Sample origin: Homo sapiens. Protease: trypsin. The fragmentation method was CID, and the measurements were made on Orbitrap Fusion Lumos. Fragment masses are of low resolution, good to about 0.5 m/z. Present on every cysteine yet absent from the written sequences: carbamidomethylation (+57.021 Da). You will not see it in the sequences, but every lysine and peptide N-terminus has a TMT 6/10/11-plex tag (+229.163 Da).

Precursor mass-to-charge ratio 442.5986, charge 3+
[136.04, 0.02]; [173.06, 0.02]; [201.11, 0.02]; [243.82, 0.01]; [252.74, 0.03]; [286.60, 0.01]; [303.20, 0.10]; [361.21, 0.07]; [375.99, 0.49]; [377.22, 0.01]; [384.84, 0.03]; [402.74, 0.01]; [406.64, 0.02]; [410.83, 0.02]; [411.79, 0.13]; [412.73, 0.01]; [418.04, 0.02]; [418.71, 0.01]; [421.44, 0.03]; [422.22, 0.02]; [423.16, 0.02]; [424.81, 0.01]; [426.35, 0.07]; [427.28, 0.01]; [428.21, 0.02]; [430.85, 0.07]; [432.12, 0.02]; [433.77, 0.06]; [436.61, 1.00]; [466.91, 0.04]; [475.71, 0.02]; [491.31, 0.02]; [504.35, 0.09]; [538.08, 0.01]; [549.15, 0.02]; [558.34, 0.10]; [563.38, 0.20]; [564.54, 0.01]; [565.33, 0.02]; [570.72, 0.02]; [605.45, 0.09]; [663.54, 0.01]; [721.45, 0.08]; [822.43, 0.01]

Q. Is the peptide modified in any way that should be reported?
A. No, none.

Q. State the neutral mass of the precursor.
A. 1324.774 Da, calculated as (m/z − 1.00728) × 3.

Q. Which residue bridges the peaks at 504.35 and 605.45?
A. The residue mass of threonine (T) is 101.05, which matches the gap of 101.10.

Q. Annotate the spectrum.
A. 136.04 (Imm-Y) | 252.74 (y2^2) | 303.20 (a1 or y3^2) | 361.21 (b4^2) | 375.99 (y4-18^2) | 384.84 (y4^2) | 411.79 (b5^2) | 428.21 (b2-17) | 436.61 (precursor-18^3) | 466.91 (b6-18^2) | 475.71 (b6^2) | 504.35 (y2) | 558.34 (b3) | 605.45 (y3) | 721.45 (b4) | 822.43 (b5)

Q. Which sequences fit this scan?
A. TNIYTQK, probability 95%

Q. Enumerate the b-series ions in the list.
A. b3, b4, b5 and b6.

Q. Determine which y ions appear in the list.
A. y2, y3 and y4.

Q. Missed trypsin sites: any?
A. None present.